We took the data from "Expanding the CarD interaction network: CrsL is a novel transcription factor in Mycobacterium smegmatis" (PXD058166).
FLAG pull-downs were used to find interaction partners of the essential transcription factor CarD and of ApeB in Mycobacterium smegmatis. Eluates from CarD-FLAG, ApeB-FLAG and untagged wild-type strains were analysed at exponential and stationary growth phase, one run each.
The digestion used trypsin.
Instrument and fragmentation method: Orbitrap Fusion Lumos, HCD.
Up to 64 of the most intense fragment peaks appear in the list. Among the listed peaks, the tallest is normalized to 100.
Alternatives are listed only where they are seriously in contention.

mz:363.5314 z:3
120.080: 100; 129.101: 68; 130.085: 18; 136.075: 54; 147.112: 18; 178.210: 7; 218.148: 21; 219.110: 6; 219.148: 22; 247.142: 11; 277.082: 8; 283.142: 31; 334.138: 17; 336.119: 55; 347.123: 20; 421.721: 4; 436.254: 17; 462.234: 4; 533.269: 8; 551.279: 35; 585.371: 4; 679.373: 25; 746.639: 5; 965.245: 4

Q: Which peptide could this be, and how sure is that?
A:
1) VFYKDAFAK, probability 99%

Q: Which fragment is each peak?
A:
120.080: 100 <immonium F>; 129.101: 68 <y1-H2O+>; 130.085: 18 <y1-NH3+>; 136.075: 54 <immonium Y>; 147.112: 18 <y1+>; 178.210: 7 <n/a>; 218.148: 21 <y2+>; 219.110: 6 <internal-AF>; 219.148: 22 <a2+>; 247.142: 11 <b2+>; 277.082: 8 <n/a>; 283.142: 31 <n/a>; 334.138: 17 <internal-DAF>; 336.119: 55 <n/a>; 347.123: 20 <n/a>; 421.721: 4 <y7++>; 436.254: 17 <y4+>; 462.234: 4 <internal-KDAF>; 533.269: 8 <y5-H2O+>; 551.279: 35 <y5+>; 585.371: 4 <n/a>; 679.373: 25 <y6+>; 746.639: 5 <n/a>; 965.245: 4 <n/a>

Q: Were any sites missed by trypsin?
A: The peptide has 1, after K4.